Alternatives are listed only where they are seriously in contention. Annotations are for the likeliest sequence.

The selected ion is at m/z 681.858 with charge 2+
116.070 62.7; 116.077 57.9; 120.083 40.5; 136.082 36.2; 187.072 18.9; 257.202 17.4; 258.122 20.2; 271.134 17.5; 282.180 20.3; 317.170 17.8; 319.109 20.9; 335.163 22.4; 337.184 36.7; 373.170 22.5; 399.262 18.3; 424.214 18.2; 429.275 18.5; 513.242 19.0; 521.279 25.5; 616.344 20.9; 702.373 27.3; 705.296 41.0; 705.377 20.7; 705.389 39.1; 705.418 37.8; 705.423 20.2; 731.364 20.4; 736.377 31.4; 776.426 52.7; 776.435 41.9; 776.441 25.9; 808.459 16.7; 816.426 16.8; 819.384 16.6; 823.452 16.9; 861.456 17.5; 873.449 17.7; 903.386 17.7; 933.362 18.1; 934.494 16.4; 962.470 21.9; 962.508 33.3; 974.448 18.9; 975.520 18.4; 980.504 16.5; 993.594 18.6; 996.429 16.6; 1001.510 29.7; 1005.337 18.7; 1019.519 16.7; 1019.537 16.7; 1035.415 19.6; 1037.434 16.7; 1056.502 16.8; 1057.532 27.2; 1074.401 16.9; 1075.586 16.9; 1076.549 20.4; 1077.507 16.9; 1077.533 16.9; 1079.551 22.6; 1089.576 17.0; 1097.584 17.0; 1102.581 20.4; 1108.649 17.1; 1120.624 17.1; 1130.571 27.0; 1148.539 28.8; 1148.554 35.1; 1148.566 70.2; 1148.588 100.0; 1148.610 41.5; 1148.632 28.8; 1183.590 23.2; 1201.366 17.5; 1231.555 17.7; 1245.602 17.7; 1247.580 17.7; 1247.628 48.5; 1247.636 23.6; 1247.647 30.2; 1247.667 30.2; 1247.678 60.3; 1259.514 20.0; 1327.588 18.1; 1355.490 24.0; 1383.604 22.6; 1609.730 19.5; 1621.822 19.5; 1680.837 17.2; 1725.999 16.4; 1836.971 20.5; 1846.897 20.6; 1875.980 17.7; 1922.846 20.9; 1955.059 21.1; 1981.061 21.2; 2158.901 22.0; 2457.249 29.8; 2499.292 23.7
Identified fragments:
y1 +P	116.070
y11	1097.584
b5	424.214
b6 +P	521.279
b8 +AI	705.389
b9 +A	776.426
b10 +W	962.508
b11 +G	1019.537
b12 +E	1148.566
b13 +V	1247.647
y11-H2O	1079.551
b11-H2O	1001.510
b12-H2O	1130.571
Proposed peptide: APPGTPAIAWGEVP, very high
Modifications: none; Molecular formula: C64H95N15O18; Calculated monoisotopic mass: 1361.6980 Da; Share of listed intensity explained: 18%; Backbone bonds with an ion: 9 of 13; From protein: Interleukin-27 receptor subunit alpha (IL27RA, Q6UWB1); Observed mass: 1361.701 Da

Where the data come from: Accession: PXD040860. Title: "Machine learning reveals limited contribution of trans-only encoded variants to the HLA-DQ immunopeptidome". The sample comes from Homo sapiens. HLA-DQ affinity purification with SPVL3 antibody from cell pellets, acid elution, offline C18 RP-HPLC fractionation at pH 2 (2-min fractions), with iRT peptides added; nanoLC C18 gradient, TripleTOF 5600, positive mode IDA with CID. Experimental condition: run type: fraction series; strain: IHW09090; material: HLA-homozygous B lymphoblastoid cells; medium: RPMI with 15% fetal bovine serum and sodium pyruvate; extract: HLA-DQ-bound peptides (SPVL3 antibody affinity eluate); fraction: RP-HPLC fraction 24. These are peptides measured without any protease digest. MS used: TripleTOF 5600.